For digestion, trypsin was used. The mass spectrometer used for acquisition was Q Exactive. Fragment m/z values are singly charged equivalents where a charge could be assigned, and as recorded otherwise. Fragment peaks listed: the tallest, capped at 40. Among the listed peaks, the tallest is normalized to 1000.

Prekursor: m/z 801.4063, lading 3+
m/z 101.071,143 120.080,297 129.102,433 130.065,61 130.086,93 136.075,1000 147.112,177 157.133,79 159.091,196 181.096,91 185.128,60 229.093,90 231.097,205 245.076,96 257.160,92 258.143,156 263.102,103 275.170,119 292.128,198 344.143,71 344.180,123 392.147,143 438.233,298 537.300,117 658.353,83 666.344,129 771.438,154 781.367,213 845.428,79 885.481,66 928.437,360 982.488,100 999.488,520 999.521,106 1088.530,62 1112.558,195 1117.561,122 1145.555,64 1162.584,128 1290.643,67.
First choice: KLTEWLNNYQLAFDEVYQK
ID confidence: high
PTMs: none | Matched intensity: 84% | Cleavages seen: 13 of 18 | Measured neutral mass: 2401.197 Da | Residues the ladder does not order: K1-W5, L11-A12
Interpreted peaks:
* 147.11 = y1
* 275.17 = y2
* 438.23 = y3
* 537.30 = y4
* 666.34 = y5
* 781.37 = y6
* 928.44 = y7
* 1112.56 = y9
* 658.35 = b5
* 771.44 = b6
* 885.48 = b7
* 999.52 = b8
* 1162.58 = b9
* 1290.64 = b10
* 129.10 = y1-H2O
* 130.09 = y1-NH3
* 257.16 = y2-H2O
* 258.14 = y2-NH3
* 982.49 = b8-NH3
* 1145.56 = b9-NH3
* 157.13 = int(LA-CO)
* 185.13 = int(LA)
* 229.09 = int(NN)
* 231.10 = int(TE)
* 245.08 = int(DE)
* 263.10 = int(FD)
* 292.13 = int(YQ)
* 344.14 = int(DEV)
* 344.18 = int(LTE)
* 101.07 = imm. Q
* 120.08 = imm. F
* 136.08 = imm. Y
* 159.09 = imm. W